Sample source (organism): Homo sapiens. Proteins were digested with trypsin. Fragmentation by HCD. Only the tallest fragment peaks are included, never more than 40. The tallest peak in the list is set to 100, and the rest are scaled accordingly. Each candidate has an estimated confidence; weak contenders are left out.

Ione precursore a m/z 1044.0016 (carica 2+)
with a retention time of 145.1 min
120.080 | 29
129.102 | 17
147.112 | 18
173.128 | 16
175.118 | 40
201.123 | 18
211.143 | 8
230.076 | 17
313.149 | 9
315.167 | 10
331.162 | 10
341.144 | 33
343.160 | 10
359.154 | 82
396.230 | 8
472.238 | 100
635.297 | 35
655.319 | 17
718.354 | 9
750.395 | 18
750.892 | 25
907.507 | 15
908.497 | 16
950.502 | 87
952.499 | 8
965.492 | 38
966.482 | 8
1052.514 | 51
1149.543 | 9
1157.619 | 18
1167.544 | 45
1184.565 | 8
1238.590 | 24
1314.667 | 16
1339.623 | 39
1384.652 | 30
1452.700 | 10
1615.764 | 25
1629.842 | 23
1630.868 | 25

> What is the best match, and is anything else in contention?
[+43.0058]-DSIIYLTADSPNVMTTFR
ID confidence: secure

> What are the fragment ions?
120.080 imm(F), 173.128 int SI-CO, 175.118 y1, 201.123 int SI, 331.162 a3, 341.144 b3-H2O, 359.154 b3, 472.238 b4, 635.297 b5, 655.319 y5, 718.354 y13-NH3²⁺, 965.492 y8, 1052.514 y9, 1149.543 y10-H2O, 1167.544 y10, 1238.590 y11, 1339.623 y12, 1452.700 y13, 1615.764 y14